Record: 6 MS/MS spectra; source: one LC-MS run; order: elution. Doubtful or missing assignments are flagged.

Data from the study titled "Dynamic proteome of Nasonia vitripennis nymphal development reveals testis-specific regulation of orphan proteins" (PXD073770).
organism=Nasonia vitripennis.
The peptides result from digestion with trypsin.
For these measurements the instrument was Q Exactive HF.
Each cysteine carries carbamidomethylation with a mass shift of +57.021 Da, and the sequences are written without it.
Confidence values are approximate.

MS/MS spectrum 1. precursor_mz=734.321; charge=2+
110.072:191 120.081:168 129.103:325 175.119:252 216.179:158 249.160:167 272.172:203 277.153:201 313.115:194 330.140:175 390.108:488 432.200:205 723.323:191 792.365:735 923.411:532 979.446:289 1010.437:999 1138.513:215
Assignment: SNQQSMCETNLR
ID confidence: high, 90%
Ions assigned:
175.12  y1
792.37  y6
923.41  y7
1010.44  y8
330.14  b3
313.12  b3-NH3

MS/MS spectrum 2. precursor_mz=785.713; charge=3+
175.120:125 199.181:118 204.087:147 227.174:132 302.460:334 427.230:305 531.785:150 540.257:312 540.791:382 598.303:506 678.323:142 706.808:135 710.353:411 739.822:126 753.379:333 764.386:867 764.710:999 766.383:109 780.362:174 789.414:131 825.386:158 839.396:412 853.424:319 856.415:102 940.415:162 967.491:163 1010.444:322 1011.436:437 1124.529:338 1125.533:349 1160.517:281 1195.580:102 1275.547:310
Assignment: not identified

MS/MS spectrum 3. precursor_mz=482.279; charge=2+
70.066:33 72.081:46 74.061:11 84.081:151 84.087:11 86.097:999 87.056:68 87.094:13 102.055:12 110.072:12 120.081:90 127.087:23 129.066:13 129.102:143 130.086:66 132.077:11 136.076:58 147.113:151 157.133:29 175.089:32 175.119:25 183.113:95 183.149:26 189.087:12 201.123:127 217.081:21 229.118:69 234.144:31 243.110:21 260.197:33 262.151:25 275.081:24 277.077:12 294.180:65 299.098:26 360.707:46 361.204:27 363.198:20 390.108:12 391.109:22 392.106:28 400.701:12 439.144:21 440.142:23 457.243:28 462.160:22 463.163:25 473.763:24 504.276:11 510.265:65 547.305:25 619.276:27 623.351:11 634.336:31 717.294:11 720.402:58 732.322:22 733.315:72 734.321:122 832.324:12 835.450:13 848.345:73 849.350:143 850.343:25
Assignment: KIFDAEIK
ID confidence: low, 45%
Ions assigned:
147.11  y1
260.20  y2
835.45  y7
504.28  b4
129.10  y1-H2O
130.09  y1-NH3
473.76  precursor-NH3++
84.08  immonium K-NH3
86.10  immonium L/I
102.06  immonium E
120.08  immonium F

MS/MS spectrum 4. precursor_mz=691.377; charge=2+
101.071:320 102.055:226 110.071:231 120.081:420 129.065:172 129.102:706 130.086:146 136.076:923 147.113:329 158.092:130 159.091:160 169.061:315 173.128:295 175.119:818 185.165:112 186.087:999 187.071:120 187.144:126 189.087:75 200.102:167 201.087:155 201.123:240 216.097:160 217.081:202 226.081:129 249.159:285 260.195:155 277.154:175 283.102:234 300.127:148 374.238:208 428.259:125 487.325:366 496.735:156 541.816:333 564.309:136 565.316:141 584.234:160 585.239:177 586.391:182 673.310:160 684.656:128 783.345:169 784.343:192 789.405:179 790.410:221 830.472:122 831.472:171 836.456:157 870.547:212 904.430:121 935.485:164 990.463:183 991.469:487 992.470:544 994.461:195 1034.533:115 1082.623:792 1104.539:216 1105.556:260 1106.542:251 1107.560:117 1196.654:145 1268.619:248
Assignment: unknown

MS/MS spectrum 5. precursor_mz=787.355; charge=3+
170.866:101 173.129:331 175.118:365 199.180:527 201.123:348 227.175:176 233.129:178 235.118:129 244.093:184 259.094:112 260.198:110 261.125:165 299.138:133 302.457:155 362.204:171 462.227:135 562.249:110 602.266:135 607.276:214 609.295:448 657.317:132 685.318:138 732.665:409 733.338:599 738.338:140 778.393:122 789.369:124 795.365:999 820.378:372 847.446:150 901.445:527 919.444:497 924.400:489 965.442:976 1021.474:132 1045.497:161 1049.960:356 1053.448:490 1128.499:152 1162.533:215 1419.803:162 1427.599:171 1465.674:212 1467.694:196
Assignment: unassigned

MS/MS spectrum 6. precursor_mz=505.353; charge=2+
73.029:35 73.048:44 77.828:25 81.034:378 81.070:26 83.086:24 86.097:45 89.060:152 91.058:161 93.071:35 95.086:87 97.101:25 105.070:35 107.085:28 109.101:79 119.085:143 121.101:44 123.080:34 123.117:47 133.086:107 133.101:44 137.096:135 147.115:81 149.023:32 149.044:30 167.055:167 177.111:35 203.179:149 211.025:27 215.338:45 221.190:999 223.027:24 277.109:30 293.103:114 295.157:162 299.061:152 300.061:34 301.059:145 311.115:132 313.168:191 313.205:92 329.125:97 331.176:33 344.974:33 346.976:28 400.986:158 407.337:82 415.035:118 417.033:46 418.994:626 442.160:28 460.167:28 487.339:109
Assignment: unknown